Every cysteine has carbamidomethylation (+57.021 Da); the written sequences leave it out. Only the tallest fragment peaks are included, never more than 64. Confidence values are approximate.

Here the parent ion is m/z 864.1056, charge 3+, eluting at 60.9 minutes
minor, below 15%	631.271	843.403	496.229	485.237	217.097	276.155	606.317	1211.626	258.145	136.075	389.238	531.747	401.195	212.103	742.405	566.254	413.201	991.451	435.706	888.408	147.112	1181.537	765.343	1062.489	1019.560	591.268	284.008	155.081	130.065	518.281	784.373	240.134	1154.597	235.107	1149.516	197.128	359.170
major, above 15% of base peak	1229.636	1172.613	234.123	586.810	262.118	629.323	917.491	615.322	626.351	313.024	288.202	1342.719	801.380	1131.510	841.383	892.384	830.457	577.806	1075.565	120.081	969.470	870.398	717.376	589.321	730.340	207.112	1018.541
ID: NFPVTDAM[+15.9949]VASVLGPGTSLQAELEK
Est. probability: 99%
Other contenders: none
PTMs: oxidation on M8
Formula: C113H184N28O39S
Bonds covered: 19 of 24
From protein: Polyunsaturated fatty acid lipoxygenase ALOX15B (ALOX15B, O15296)
Taxon: Homo sapiens
Precursor neutral mass: 2589.295 Da
Residues the ladder does not order: N1-F2, V4-M8
Marked peaks: 1229.64 y12, 1172.61 y11, 234.12 a2, 586.81 y11++, 262.12 b2, 917.49 y8, 615.32 y12++, 1342.72 y13, 1131.51 b11-H2O, 892.38 b8, 830.46 y7, 577.81 y11-H2O++, 1075.57 y10, 120.08 Imm-F, 717.38 y6, 589.32 y5, 1018.54 y9, 631.27 internal PVTDAM[+15.9949], 276.16 y2, 606.32 y12-H2O++, 1211.63 y12-H2O, 258.15 y2-H2O, 389.24 y3, 212.10 internal GPG, 413.20 internal PVTD, 991.45 b9, 147.11 y1, 1062.49 b10, 155.08 internal GP, 518.28 y4, 1154.60 y11-H2O, 1149.52 b11, 197.13 internal PV, 359.17 b3

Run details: Species of origin: Homo sapiens. Peptides were produced with trypsin as the protease. MS/MS fragmentation: HCD.